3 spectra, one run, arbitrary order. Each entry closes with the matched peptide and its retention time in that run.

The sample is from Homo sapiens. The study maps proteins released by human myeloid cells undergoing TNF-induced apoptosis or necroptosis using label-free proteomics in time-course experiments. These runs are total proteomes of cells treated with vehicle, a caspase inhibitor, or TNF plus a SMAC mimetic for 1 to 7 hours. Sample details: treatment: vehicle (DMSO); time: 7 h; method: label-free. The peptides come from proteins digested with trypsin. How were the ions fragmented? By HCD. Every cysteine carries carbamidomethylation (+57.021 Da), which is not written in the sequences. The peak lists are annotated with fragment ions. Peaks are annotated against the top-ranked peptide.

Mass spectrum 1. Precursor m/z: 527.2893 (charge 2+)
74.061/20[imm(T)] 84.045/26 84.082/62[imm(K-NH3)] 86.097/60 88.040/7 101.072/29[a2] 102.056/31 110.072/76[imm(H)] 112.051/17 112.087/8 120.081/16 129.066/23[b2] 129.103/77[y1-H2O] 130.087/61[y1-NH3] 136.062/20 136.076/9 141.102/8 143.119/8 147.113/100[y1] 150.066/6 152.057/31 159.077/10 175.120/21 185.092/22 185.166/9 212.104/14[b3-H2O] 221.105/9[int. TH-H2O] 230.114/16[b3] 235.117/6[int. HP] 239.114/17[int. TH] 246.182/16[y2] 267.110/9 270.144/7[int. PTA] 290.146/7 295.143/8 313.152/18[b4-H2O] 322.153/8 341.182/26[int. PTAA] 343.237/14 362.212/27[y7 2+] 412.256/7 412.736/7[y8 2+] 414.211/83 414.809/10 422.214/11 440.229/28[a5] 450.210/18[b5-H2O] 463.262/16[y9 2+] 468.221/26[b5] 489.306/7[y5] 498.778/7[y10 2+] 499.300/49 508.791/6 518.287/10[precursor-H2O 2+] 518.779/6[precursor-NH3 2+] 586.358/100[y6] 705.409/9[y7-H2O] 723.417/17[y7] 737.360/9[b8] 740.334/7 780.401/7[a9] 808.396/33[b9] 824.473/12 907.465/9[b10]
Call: GATTHPTAAVK
ID confidence: 0.99
Also possible: none close
tR = 23.5 min

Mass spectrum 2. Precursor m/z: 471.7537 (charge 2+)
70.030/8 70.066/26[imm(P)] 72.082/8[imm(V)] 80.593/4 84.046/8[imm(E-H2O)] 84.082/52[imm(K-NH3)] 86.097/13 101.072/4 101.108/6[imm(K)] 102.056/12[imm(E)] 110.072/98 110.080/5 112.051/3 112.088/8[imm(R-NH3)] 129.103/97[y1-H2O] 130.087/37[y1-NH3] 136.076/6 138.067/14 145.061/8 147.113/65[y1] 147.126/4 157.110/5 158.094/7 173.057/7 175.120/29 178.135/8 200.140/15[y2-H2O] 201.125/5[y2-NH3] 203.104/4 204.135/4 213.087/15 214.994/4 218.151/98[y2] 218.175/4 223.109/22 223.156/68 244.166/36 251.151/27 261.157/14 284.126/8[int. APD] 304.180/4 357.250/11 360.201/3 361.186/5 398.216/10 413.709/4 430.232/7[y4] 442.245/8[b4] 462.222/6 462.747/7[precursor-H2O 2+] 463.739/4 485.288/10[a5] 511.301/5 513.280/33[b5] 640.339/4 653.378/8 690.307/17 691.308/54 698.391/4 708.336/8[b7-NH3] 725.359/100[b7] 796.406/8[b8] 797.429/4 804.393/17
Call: RGEVAPDAK
ID confidence: 0.95
Also possible: none close
tR = 9.6 min

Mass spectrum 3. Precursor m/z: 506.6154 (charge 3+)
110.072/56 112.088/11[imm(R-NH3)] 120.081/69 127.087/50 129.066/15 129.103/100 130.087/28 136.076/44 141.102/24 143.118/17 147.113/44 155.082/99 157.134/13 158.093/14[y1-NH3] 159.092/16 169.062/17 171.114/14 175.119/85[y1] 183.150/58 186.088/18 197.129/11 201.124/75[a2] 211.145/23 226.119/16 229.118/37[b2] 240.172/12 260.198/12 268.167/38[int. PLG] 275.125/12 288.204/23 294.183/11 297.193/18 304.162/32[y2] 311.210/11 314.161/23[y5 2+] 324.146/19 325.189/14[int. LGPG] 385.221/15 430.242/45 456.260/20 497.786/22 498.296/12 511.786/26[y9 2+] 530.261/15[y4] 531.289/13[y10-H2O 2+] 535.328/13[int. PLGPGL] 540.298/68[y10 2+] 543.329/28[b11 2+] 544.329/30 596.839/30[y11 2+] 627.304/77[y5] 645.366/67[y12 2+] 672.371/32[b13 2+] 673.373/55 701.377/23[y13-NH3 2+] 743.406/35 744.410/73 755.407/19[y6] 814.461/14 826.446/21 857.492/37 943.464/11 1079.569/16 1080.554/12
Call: VEPLGPGLKPPEER
ID confidence: 0.99
Also possible: none close
tR = 48.1 min